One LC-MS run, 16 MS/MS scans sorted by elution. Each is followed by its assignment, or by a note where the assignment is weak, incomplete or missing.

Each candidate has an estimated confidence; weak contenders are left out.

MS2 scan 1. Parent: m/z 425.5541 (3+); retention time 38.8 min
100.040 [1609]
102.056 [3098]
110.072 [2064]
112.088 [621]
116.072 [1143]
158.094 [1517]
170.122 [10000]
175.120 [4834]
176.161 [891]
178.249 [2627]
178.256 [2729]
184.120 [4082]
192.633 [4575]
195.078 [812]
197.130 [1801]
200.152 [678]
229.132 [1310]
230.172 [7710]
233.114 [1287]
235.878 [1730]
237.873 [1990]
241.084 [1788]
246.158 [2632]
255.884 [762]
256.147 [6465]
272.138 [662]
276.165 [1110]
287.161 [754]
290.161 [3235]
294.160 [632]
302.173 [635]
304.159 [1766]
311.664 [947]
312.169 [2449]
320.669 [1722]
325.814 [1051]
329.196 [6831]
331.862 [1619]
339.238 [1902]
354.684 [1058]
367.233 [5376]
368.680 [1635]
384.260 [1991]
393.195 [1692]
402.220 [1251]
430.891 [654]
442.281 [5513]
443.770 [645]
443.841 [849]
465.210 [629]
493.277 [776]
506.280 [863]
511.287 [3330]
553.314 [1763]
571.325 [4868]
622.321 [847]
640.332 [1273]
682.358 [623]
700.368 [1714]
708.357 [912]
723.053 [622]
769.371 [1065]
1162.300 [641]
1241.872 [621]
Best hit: not identified

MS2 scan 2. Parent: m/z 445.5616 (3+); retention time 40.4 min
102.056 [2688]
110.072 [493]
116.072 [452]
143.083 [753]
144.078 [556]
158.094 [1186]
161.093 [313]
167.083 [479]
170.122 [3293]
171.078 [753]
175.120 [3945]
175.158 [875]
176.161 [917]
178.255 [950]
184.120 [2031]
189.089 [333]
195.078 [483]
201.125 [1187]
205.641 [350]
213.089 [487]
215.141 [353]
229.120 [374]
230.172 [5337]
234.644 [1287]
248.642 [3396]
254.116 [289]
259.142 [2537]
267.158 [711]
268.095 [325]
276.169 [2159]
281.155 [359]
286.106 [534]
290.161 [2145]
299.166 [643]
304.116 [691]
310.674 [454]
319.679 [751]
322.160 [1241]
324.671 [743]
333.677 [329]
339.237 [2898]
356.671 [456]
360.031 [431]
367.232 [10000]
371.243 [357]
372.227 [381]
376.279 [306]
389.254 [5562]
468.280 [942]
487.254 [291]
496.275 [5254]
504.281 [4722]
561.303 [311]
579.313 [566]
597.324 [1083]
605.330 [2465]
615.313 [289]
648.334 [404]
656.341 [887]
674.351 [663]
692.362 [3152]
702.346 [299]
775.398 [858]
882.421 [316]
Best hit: (+229.16)-HEM(+15.99)STDITR - very high
Precursor mass error: +9.8 ppm; Protein's organism: Desulfitobacterium hafniense
Labelled peaks: 102.056 immonium E; 110.072 immonium H; 158.094 y1-NH3; 161.093 internal-ST-CO; 171.078 internal-ST-H2O; 175.120 y1; 184.120 b1^2+; 189.089 internal-ST; 201.125 internal-DI-CO; 215.141 internal-IT; 229.120 internal-DI; 230.172 cleaved tag; 248.642 b2^2+; 259.142 y2-NH3; 276.169 y2; 286.106 internal-STD-H2O; 304.116 internal-STD; 322.160 b3^2+; 339.237 a1; 356.671 b4-H2O^2+; 367.232 b1; 371.243 y3-H2O; 372.227 y3-NH3; 389.254 y3; 468.280 a2; 487.254 y4-NH3; 496.275 b2; 504.281 y4; 579.313 b3-CH4SO; 605.330 y5; 615.313 a3; 674.351 y6-H2O; 692.362 y6; 775.398 y7-CH4SO; 882.421 b6-CH4SO

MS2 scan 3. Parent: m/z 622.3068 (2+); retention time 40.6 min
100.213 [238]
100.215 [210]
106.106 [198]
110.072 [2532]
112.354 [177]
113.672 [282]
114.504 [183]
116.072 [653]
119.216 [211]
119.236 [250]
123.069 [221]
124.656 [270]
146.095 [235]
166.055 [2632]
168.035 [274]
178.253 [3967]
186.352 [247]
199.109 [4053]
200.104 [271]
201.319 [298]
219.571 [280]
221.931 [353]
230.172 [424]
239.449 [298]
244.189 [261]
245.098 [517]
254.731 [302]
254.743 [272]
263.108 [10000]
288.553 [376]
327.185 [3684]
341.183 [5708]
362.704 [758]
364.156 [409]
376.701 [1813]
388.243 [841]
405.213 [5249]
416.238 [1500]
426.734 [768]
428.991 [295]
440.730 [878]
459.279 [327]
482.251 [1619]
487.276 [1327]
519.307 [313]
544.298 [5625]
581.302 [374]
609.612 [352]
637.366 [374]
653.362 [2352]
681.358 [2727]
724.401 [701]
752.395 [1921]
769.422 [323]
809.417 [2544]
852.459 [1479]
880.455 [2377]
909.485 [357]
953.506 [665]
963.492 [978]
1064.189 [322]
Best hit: (+229.16)-GEAGHAGATPM(+15.99) - high; or (+229.16)-GEAGHAGATP(+15.99)M - very low
Precursor mass error: +10.0 ppm; Protein's organism: Desulfitobacterium hafniense
Labelled peaks for the leading candidate: 110.072 immonium H; 166.055 y1; 199.109 y2-CH4SO; 200.104 internal-AGA; 230.172 cleaved tag; 245.098 y2-H2O; 263.108 y2; 341.183 b5^2+; 364.156 y3; 376.701 b6^2+; 388.243 a2; 405.213 b7^2+; 416.238 b2; 440.730 b8^2+; 459.279 a3; 482.251 b9-H2O^2+; 487.276 b3; 544.298 b4; 653.362 a5; 681.358 b5; 724.401 a6; 752.395 b6; 809.417 b7; 852.459 a8; 880.455 b8; 963.492 b9-H2O

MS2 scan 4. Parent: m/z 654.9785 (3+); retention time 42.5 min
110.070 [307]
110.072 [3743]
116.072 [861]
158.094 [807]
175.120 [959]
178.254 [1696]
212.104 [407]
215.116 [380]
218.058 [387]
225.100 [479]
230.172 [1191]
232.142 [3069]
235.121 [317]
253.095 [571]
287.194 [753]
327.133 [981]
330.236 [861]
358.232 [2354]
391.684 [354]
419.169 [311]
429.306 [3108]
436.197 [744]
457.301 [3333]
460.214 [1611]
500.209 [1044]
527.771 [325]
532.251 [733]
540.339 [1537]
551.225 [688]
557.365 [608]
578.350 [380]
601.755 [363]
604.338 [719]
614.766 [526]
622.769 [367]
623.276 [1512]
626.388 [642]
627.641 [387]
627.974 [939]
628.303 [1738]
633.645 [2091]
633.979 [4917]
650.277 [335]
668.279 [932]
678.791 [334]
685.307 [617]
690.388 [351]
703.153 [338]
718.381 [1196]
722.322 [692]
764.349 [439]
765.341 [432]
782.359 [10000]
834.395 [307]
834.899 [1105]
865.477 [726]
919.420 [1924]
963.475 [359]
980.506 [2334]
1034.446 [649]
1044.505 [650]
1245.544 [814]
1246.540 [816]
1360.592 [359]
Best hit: (+229.16)-GAVM(+15.99)NPNDHPH(+15.99)GGGEGR - moderate
Labelled peaks: 110.072 immonium H; 158.094 y1-NH3; 175.120 y1; 212.104 internal-NP; 215.116 y2-NH3; 225.100 internal-DH-CO; 230.172 cleaved tag; 232.142 y2; 235.121 internal-HP; 253.095 internal-DH; 287.194 b1; 327.133 internal-PND; 330.236 a2; 358.232 b2; 391.684 y8^2+; 429.306 a3; 457.301 b3; 460.214 y9^2+; 532.251 y6; 540.339 b4-CH4SO; 551.225 internal-PH(+15.99)GGGE; 604.338 b4; 614.766 y12-NH3^2+; 623.276 y12^2+; 633.645 precursor-CH4SO^3+; 668.279 y7-NH3; 685.307 y7; 690.388 a5; 718.381 b5; 764.349 y8-H2O; 782.359 y8; 865.477 b7-CH4SO; 919.420 y9; 980.506 b8-CH4SO; 1034.446 y10; 1044.505 b8; 1245.544 y12; 1246.540 y12 iso1

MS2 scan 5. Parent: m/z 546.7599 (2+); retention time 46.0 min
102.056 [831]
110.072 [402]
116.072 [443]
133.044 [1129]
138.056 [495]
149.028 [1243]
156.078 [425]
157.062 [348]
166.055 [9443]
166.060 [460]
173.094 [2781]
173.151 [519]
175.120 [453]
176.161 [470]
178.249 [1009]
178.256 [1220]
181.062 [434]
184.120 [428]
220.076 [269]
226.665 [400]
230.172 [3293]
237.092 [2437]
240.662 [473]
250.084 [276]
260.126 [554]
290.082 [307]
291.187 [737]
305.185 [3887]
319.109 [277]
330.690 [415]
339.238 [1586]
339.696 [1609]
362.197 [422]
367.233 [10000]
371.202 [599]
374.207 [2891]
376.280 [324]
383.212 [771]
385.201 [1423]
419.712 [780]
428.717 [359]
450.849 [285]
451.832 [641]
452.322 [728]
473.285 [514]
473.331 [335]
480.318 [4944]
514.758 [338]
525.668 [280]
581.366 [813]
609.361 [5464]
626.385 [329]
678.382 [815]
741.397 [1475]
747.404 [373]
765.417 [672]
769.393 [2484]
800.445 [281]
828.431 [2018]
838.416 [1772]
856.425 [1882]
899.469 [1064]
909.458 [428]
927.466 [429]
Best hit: (+229.16)-HC(+57.02)IESAM(+15.99) - high
Precursor mass error: +10.1 ppm; Protein's organism: Desulfitobacterium hafniense
Labelled peaks: 102.056 immonium E; 110.072 immonium H; 133.044 immonium C(cam); 166.055 y1; 173.094 y2-CH4SO; 230.172 cleaved tag; 237.092 y2; 260.126 y3-CH4SO; 339.238 a1; 367.233 b1; 385.201 b4^2+; 419.712 b5-H2O^2+; 428.717 b5^2+; 514.758 precursor-CH4SO^2+; 741.397 a4; 769.393 b4; 828.431 a5; 838.416 b5-H2O; 856.425 b5; 899.469 a6; 909.458 b6-H2O; 927.466 b6

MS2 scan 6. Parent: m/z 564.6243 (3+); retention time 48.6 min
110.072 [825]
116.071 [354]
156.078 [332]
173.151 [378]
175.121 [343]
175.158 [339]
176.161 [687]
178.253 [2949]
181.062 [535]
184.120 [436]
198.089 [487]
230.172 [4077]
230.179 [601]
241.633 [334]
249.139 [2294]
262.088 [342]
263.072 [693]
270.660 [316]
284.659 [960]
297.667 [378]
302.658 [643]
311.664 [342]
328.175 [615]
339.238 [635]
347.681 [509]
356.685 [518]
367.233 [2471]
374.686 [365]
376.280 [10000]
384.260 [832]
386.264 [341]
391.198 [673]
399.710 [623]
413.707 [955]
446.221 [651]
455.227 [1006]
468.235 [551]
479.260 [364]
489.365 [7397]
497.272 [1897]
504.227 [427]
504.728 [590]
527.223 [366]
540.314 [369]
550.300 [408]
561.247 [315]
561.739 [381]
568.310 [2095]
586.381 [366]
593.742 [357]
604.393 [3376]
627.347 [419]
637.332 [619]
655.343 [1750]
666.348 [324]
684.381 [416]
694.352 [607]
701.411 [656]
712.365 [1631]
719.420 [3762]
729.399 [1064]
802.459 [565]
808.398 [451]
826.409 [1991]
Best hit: unknown

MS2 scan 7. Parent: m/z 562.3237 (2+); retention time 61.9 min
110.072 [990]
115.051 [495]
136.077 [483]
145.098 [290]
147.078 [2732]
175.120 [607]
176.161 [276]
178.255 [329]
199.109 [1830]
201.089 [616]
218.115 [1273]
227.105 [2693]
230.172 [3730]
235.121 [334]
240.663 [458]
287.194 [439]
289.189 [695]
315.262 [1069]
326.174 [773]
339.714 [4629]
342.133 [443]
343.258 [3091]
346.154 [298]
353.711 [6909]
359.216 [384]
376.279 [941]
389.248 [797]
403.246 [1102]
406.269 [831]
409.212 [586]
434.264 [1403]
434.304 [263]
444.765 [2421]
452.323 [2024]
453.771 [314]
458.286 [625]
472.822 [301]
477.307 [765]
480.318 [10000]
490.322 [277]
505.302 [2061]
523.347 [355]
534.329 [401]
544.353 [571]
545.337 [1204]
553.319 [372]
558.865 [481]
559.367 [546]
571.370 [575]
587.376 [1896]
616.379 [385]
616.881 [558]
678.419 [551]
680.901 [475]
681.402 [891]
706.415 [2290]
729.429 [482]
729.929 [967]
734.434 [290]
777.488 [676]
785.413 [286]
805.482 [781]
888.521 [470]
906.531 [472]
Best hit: (+229.16)-LHPEVTAQ - very high
Precursor mass error: +8.2 ppm; Protein's organism: Desulfitobacterium hafniense
Labelled peaks: 110.072 immonium H; 147.078 y1; 199.109 internal-PE-CO; 201.089 y2-NH3; 218.115 y2; 227.105 internal-PE; 230.172 cleaved tag; 235.121 internal-HP; 315.262 a1; 326.174 internal-PEV; 343.258 b1; 353.711 b4^2+; 403.246 b5^2+; 444.765 b6-H2O^2+; 452.323 a2; 453.771 b6^2+; 480.318 b2; 553.319 precursor-H2O^2+; 678.419 a4; 706.415 b4; 777.488 a5; 805.482 b5; 888.521 b6-H2O; 906.531 b6

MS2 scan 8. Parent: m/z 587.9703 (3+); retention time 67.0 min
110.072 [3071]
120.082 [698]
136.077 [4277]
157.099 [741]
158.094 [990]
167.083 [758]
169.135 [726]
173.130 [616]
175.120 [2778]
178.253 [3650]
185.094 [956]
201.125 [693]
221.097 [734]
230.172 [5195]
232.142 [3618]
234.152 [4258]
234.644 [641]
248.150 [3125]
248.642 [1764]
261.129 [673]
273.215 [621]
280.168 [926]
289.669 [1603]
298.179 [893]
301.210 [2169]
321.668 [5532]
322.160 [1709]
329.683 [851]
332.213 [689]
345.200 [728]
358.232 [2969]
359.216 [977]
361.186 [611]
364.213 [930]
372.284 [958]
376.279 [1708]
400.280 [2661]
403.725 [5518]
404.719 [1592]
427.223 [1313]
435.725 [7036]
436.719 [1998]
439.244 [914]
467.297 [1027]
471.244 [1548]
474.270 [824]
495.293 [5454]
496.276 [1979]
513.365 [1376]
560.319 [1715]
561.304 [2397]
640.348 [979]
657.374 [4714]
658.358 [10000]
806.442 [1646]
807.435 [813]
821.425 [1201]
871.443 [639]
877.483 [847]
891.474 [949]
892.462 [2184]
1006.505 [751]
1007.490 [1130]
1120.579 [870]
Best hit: (+229.16)-QHM(+15.99)LDAYPSLQ(+0.98)GR - very high
Precursor mass error: +9.8 ppm; Protein's organism: Desulfitobacterium hafniense
Labelled peaks: 110.072 immonium H; 136.077 immonium Y; 157.099 internal-PS-CO; 158.094 y1-NH3; 167.083 internal-PS-H2O; 173.130 internal-SL-CO; 175.120 y1; 185.094 internal-PS; 201.125 internal-SL; 230.172 cleaved tag; 232.142 y2; 248.150 b2^2+; 261.129 internal-M(+15.99)L; 280.168 internal-PSL-H2O; 298.179 internal-PSL; 321.668 b3^2+; 329.683 y6^2+; 358.232 b1; 361.186 y3; 427.223 internal-PSLQ(+0.98); 435.725 b5^2+; 467.297 a2; 471.244 b6^2+; 474.270 y4; 495.293 b2; 561.304 y5; 640.348 y6-H2O; 658.358 y6; 806.442 b5-CH4SO; 821.425 y7; 877.483 b6-CH4SO; 892.462 y8; 1007.490 y9; 1120.579 y10

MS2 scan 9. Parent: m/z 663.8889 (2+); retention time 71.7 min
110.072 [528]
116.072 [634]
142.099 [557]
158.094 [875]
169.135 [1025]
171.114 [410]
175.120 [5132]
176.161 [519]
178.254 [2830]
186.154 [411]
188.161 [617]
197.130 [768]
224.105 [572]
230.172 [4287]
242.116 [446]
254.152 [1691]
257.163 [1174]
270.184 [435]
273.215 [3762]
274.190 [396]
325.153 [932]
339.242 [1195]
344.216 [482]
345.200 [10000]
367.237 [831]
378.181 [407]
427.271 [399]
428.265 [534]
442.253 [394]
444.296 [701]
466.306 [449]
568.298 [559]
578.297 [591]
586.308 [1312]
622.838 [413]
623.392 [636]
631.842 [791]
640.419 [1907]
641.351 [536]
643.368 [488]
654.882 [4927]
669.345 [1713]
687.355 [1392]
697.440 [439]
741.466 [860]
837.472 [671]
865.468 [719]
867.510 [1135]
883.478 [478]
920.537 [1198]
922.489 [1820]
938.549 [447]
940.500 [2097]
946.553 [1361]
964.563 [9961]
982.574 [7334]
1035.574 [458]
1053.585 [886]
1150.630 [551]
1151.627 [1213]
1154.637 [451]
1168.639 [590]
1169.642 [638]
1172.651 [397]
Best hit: (+229.16)-DP(+15.99)QTPVGIVR - moderate
Labelled peaks: 158.094 y1-NH3; 169.135 internal-PV-CO; 171.114 internal-GI; 175.120 y1; 197.130 internal-PV; 230.172 cleaved tag; 242.116 internal-P(+15.99)Q; 254.152 internal-PVG; 257.163 y2-NH3; 270.184 internal-VGI; 274.190 y2; 345.200 b1; 367.237 internal-PVGI; 427.271 y4-NH3; 444.296 y4; 466.306 internal-PVGIV; 568.298 b3-H2O; 586.308 b3; 623.392 y6-NH3; 640.419 y6; 654.882 precursor-H2O^2+; 669.345 b4-H2O; 687.355 b4; 741.466 y7; 865.468 b6-H2O; 883.478 b6; 922.489 b7-H2O; 940.500 b7; 964.563 y9-H2O; 982.574 y9; 1035.574 b8-H2O; 1053.585 b8

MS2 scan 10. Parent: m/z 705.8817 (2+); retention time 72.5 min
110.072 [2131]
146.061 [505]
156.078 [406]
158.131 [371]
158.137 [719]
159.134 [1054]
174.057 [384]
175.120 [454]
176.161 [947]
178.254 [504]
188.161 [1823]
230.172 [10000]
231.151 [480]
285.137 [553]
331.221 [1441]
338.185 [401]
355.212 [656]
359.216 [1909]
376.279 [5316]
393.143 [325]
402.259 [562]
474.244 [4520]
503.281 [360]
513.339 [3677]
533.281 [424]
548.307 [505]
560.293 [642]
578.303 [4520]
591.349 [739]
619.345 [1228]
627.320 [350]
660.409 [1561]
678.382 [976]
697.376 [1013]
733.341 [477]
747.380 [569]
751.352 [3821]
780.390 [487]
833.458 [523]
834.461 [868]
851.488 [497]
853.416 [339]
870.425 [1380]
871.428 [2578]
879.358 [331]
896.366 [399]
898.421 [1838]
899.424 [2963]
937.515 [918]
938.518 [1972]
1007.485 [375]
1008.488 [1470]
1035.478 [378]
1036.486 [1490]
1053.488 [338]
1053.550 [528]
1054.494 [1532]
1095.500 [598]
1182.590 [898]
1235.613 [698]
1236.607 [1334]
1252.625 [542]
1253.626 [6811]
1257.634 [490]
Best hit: (+229.16)-EDSW(+3.99)FHK(+229.16) - high
Precursor mass error: +10.2 ppm; Protein's organism: Desulfitobacterium hafniense
Labelled peaks: 110.072 immonium H; 230.172 cleaved tag; 331.221 a1; 359.216 b1; 376.279 y1; 393.143 internal-DSW(+3.99); 474.244 b2; 513.339 y2; 533.281 a3; 660.409 y3; 733.341 b4-H2O; 751.352 b4; 833.458 y4-NH3; 870.425 a5; 898.421 b5; 937.515 y5; 1007.485 a6; 1035.478 b6

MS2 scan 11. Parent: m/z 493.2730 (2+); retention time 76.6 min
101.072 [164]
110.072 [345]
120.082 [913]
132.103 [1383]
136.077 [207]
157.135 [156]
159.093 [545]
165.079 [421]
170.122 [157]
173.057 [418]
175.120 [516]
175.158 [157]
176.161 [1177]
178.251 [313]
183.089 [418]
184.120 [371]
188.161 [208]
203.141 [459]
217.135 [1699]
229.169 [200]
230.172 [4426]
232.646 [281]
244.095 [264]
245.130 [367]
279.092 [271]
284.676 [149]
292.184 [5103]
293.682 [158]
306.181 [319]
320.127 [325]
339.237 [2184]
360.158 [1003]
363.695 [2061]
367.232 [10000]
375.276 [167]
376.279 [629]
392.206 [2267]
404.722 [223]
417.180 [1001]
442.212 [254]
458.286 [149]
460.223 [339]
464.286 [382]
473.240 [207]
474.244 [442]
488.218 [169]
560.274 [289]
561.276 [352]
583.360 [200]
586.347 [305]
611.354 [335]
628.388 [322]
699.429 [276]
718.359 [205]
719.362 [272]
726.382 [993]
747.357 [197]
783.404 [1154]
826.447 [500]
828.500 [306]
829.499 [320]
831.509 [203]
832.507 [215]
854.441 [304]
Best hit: (+229.16)-HPFDGAL - very high
Precursor mass error: +8.4 ppm; Protein's organism: Desulfitobacterium hafniense
Labelled peaks: 110.072 immonium H; 120.082 immonium F; 132.103 y1; 173.057 internal-DG; 203.141 y2; 217.135 internal-PF-CO; 230.172 cleaved tag; 244.095 internal-DGA; 245.130 internal-PF; 320.127 internal-FDG; 339.237 a1; 360.158 internal-PFD; 363.695 b4^2+; 367.232 b1; 392.206 b5^2+; 417.180 internal-PFDG; 464.286 b2; 488.218 internal-PFDGA; 583.360 a3; 611.354 b3; 726.382 b4; 783.404 b5; 826.447 a6; 854.441 b6

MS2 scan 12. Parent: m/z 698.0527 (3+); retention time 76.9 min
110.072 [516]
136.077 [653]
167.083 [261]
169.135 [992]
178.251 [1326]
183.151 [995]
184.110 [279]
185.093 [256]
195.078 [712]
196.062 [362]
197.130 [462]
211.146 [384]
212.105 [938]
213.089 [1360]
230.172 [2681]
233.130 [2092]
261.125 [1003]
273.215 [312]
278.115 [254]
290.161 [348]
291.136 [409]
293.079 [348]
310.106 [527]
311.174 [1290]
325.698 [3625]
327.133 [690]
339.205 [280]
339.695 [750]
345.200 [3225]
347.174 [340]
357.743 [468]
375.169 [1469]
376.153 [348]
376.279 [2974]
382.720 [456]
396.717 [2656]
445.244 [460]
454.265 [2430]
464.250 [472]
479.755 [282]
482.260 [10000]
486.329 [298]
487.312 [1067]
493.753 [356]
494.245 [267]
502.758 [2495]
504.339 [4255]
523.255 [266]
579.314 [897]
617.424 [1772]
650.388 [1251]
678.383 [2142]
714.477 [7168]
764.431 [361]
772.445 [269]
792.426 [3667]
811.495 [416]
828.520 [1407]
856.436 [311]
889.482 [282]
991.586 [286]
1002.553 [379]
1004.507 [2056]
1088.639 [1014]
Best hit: (+229.16)-DHPVNPN(+0.98)PYNPLQK(+229.16) - very high
Precursor mass error: +9.9 ppm; Protein's organism: Desulfitobacterium hafniense
Labelled peaks: 110.072 immonium H; 136.077 immonium Y; 169.135 internal-PV-CO; 183.151 internal-PL-CO; 184.110 internal-NP-CO; 185.093 internal-PN(+0.98)-CO; 197.130 internal-PV; 211.146 internal-PL; 212.105 internal-NP; 213.089 internal-PN(+0.98); 230.172 cleaved tag; 233.130 internal-PY-CO; 261.125 internal-PY; 278.115 internal-YN; 290.161 b3^2+; 311.174 internal-PVN; 327.133 internal-NPN(+0.98); 339.205 internal-PLQ; 339.695 b4^2+; 345.200 b1; 357.743 y4^2+; 375.169 internal-PYN; 376.153 internal-N(+0.98)PY; 376.279 y1; 396.717 b5^2+; 445.244 b6^2+; 454.265 a2; 464.250 b2-H2O; 482.260 b2; 486.329 y2-H2O; 487.312 y2-NH3; 493.753 b7-H2O^2+; 494.245 b7-NH3^2+; 502.758 b7^2+; 504.339 y2; 523.255 internal-PVNPN(+0.98); 579.314 b3; 617.424 y3; 650.388 a4; 678.383 b4; 714.477 y4; 764.431 a5; 792.426 b5; 811.495 y5-NH3; 828.520 y5; 889.482 b6; 991.586 y6; 1004.507 b7; 1088.639 y7

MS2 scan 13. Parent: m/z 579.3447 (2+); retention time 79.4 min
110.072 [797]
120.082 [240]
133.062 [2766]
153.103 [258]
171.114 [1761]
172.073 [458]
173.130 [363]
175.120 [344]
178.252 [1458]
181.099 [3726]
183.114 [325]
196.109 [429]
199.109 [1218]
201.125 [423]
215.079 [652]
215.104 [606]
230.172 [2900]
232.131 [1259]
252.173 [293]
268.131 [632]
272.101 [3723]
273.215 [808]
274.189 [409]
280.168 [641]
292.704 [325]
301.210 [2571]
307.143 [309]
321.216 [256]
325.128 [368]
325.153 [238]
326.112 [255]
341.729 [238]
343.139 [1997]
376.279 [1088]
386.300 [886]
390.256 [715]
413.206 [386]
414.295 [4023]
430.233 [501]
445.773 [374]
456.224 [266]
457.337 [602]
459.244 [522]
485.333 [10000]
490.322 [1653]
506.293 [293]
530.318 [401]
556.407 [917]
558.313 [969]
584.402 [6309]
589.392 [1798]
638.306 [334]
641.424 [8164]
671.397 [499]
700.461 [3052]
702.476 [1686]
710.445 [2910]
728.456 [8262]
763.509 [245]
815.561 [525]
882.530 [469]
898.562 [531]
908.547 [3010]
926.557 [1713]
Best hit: (+229.16)-AIAVGSPTVN - very high
Precursor mass error: +8.1 ppm; Protein's organism: Desulfitobacterium hafniense
Labelled peaks: 133.062 y1; 171.114 internal-AV; 173.130 internal-TV-CO; 181.099 internal-PT-H2O; 183.114 internal-TV-H2O; 199.109 internal-PT; 201.125 internal-TV; 215.104 y2-NH3; 230.172 cleaved tag; 232.131 y2; 273.215 a1; 301.210 b1; 386.300 a2; 413.206 y4-NH3; 414.295 b2; 430.233 y4; 457.337 a3; 485.333 b3; 556.407 a4; 584.402 b4; 641.424 b5; 700.461 a6; 710.445 b6-H2O; 728.456 b6; 898.562 a8; 908.547 b8-H2O; 926.557 b8

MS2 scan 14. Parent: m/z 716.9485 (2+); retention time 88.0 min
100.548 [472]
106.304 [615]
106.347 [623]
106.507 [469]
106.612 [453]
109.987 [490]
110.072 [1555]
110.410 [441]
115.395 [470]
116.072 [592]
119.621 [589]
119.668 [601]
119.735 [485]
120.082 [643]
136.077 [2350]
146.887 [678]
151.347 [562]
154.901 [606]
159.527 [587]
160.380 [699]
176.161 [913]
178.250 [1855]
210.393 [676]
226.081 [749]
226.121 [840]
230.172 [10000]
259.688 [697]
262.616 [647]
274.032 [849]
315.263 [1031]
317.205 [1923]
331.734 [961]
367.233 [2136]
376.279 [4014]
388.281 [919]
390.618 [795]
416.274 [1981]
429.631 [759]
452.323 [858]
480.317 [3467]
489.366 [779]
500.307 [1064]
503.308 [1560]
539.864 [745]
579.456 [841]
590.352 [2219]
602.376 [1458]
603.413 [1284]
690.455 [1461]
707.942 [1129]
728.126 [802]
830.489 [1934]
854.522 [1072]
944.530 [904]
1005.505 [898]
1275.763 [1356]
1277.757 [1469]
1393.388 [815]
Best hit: (+229.16)-SVSVIDNLK(+229.16) - very high
Precursor mass error: +8.5 ppm; Protein's organism: Desulfitobacterium hafniense
Labelled peaks: 230.172 cleaved tag; 317.205 b1; 376.279 y1; 388.281 a2; 416.274 b2; 489.366 y2; 500.307 y7-H2O^2+; 503.308 b3; 602.376 b4; 603.413 y3; 707.942 precursor-H2O^2+; 830.489 b6; 944.530 b7

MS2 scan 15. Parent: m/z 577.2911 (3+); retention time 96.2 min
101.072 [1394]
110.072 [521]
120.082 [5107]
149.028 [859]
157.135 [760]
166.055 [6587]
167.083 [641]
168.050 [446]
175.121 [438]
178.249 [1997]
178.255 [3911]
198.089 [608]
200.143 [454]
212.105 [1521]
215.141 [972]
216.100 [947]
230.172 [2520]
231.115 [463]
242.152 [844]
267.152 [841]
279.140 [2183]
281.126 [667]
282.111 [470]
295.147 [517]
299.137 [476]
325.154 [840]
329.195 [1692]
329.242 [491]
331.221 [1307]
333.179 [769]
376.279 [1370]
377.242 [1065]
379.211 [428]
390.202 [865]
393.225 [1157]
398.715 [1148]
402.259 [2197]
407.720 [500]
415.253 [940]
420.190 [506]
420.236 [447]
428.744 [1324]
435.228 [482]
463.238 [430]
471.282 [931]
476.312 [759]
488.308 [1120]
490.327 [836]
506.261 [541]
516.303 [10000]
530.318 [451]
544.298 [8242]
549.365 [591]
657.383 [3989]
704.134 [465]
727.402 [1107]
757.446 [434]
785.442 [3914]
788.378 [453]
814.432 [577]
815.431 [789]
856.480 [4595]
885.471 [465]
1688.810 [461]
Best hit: (+229.16)-TANPNSAGSQFFLM(+15.99) - very high
Precursor mass error: +9.9 ppm; Protein's organism: Desulfitobacterium hafniense
Labelled peaks: 101.072 immonium Q; 120.082 immonium F; 166.055 y1; 198.089 internal-SAG-H2O; 215.141 y2-CH4SO; 216.100 internal-SAG; 230.172 cleaved tag; 279.140 y2; 281.126 internal-PNS-H2O; 299.137 internal-PNS; 331.221 b1; 402.259 b2; 420.190 internal-GSQF; 488.308 a3; 516.303 b3; 727.402 b5; 788.378 y6; 814.432 b6; 885.471 b7

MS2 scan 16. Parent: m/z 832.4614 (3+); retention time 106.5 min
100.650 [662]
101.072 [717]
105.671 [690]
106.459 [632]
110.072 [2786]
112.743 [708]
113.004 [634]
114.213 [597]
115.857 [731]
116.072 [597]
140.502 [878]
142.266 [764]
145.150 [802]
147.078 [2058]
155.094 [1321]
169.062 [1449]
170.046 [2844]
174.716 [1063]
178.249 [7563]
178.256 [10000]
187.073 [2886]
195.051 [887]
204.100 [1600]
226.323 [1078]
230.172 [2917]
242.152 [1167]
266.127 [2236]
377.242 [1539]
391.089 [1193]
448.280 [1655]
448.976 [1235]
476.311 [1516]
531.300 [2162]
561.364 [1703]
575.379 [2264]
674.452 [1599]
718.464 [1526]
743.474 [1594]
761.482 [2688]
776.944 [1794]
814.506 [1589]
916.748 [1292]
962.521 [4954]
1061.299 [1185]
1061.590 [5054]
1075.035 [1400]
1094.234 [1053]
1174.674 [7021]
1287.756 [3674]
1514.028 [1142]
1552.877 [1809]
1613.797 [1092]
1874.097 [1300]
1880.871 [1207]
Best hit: (+229.16)-FALANSEVLIHQPSISGGLQGQ - high
Precursor mass error: +9.6 ppm; Protein's organism: Desulfitobacterium hafniense
Labelled peaks: 101.072 immonium Q; 110.072 immonium H; 147.078 y1; 187.073 y2-NH3; 204.100 y2; 230.172 cleaved tag; 377.242 b1; 448.280 b2; 561.364 b3; 776.944 b12^2+; 962.521 b7; 1061.590 b8; 1174.674 b9; 1287.756 b10; 1552.877 b12

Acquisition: Sample organism: Desulfitobacterium hafniense DCB-2. Sample details: strain: DCB-2; material: cells; extract: OFF-Gel peptide fraction; fraction: 04. The proteins were cleaved with trypsin. Instrument: Orbitrap Fusion Lumos, HCD.